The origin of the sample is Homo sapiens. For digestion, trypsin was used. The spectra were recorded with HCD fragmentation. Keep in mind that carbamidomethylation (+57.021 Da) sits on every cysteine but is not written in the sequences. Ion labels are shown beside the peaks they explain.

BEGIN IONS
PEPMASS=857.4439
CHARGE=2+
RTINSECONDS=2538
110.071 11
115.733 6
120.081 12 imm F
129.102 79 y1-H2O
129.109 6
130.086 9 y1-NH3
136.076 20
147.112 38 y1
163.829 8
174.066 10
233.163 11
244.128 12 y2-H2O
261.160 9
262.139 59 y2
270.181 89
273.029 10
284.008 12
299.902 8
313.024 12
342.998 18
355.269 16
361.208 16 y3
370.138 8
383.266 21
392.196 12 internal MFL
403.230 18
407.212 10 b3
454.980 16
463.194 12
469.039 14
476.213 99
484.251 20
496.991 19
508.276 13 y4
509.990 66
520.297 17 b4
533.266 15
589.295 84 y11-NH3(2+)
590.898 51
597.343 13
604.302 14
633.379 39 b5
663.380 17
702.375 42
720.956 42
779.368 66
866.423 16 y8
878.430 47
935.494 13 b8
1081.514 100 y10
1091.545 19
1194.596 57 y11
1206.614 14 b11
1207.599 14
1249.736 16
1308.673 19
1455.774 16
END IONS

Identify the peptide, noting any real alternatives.
KMFLITNSPSSFVDK
Confidence: 90%
Lower-ranked matches: none found

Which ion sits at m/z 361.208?
Ion: y3. m/z: 361.208. Corresponds to the last 3 residues (VDK), charge 1+.

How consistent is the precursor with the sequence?
The mass error is -4.4 ppm, as the calculated m/z is 857.4476.